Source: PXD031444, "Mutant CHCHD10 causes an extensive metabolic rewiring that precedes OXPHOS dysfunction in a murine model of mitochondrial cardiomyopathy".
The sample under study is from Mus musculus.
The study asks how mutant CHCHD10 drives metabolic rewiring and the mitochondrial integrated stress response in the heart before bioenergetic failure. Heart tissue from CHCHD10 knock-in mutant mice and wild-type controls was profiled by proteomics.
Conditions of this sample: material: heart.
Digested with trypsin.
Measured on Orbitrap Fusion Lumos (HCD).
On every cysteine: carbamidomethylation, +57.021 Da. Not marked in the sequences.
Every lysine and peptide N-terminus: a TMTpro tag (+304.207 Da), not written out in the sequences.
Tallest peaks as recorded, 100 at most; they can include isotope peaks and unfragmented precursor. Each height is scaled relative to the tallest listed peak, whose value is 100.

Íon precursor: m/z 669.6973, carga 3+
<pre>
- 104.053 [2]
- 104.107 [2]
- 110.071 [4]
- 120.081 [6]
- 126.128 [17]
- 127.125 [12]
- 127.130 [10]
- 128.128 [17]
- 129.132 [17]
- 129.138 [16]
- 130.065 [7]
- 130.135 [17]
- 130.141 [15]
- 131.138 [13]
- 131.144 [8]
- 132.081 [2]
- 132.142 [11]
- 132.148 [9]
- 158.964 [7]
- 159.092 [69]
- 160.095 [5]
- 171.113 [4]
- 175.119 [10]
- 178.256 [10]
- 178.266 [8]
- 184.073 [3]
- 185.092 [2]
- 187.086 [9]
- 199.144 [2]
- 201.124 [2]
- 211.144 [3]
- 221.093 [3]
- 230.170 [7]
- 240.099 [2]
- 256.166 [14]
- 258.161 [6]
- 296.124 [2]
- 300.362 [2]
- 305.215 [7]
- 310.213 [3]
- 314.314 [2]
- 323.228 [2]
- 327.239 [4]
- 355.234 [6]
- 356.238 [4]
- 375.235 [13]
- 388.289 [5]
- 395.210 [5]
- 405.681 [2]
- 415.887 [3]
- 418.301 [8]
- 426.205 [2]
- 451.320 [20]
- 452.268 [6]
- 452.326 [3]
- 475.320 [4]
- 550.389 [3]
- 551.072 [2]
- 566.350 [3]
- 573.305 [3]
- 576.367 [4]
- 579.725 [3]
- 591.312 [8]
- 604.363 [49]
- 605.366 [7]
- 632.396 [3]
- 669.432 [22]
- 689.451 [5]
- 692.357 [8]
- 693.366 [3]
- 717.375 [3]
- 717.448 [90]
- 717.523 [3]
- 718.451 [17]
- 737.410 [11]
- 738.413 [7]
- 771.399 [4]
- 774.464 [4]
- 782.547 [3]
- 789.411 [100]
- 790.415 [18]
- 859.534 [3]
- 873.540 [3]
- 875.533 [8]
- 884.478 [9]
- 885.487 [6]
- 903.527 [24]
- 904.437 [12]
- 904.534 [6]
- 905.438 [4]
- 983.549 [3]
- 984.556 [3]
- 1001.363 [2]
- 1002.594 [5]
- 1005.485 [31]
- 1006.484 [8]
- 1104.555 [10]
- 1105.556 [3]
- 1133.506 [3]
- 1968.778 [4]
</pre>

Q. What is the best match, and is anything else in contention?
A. LGELWVTDPTTDSLR
Match confidence: 99%

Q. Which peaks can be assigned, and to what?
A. 126.13 -> reporter | 127.13 -> reporter | 127.13 -> reporter | 128.13 -> reporter | 129.13 -> reporter | 129.14 -> reporter | 130.14 -> reporter | 130.14 -> reporter | 131.14 -> reporter | 131.14 -> reporter | 132.14 -> reporter | 132.15 -> reporter | 159.09 -> immonium W | 160.10 -> immonium W 13C | 175.12 -> y1 | 201.12 -> internal VT | 305.22 -> tag ion | 375.24 -> y3 | 395.21 -> y7^2 | 418.30 -> b1 | 475.32 -> b2 | 573.31 -> y5-18 | 576.37 -> a3 | 591.31 -> y5 | 604.36 -> b3 | 605.37 -> b3 13C | 689.45 -> a4 | 692.36 -> y6 | 693.37 -> y6 13C | 717.45 -> b4 | 718.45 -> b4 13C | 771.40 -> y7-18 | 789.41 -> y7 | 790.42 -> y7 13C | 875.53 -> a5 | 903.53 -> b5 | 904.44 -> y8 | 904.53 -> b5 13C | 905.44 -> y8 13C | 1002.59 -> b6 | 1005.49 -> y9 | 1006.48 -> y9 13C | 1104.56 -> y10 | 1105.56 -> y10 13C

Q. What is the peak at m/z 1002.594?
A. m/z 1002.594 corresponds to b6, i.e. the first 6 residues (LGELWV), charge 1+.

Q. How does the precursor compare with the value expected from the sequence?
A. Against the calculated m/z of 669.6954, the error is +2.8 ppm.

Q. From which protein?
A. Tenascin XB (Tnxb, A0A5F8MPH8), residues 2000 to 2014; it is shared, with other genes numbering 1.

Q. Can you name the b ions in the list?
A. b1, b2, b3, b4, b5 and b6.